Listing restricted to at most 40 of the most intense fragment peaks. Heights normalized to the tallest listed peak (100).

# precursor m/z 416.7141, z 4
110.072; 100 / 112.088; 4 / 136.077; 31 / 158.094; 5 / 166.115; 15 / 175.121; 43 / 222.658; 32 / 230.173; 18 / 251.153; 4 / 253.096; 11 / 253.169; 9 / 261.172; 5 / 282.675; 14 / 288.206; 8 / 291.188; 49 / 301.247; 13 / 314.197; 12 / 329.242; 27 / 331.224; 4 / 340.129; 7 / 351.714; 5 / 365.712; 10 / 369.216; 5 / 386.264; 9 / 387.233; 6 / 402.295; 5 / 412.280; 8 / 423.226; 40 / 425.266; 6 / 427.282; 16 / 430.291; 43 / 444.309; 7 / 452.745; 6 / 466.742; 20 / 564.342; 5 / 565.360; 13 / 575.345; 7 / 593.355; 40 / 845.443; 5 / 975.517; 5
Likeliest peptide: [+229.1629]-VTYHDSC[+47.9847]HLRR
Match probability: 90%
Mods: a TMT 6/10/11-plex tag on the N-terminus and trioxidation on C7; Chemical formula: C66[13C]4H111N22[15N]O22S; Calculated monoisotopic mass: 1662.8099 Da; Share of listed intensity explained: 91%; Taxon: Desulfitobacterium hafniense; Measured neutral mass: 1662.827 Da
Peak annotations: 110.072 -> immonium H; 112.088 -> immonium R-NH3; 136.077 -> immonium Y; 158.094 -> y1-NH3; 166.115 -> y2^2; 175.121 -> y1; 222.658 -> y3^2; 230.173 -> whole tag; 251.153 -> int. HL; 253.096 -> int. HD; 282.675 -> y4-NH3^2; 291.188 -> y4^2; 301.247 -> a1; 314.197 -> y2-NH3; 329.242 -> b1; 331.224 -> y2; 340.129 -> int. HDS; 365.712 -> b4^2; 402.295 -> a2; 412.280 -> b2-H2O; 423.226 -> b5^2; 427.282 -> y3-NH3; 430.291 -> b2; 444.309 -> y3; 466.742 -> b6^2; 564.342 -> y4-NH3; 565.360 -> a3; 575.345 -> b3-H2O; 593.355 -> b3; 845.443 -> b5

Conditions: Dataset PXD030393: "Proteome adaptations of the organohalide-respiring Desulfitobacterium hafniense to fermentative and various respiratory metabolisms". Source organism: Desulfitobacterium hafniense DCB-2. Experimental condition: strain: DCB-2; material: cells; extract: OFF-Gel peptide fraction; fraction: 10. Cleavage enzyme: trypsin. Mass spectrometer Orbitrap Fusion Lumos, fragmentation HCD.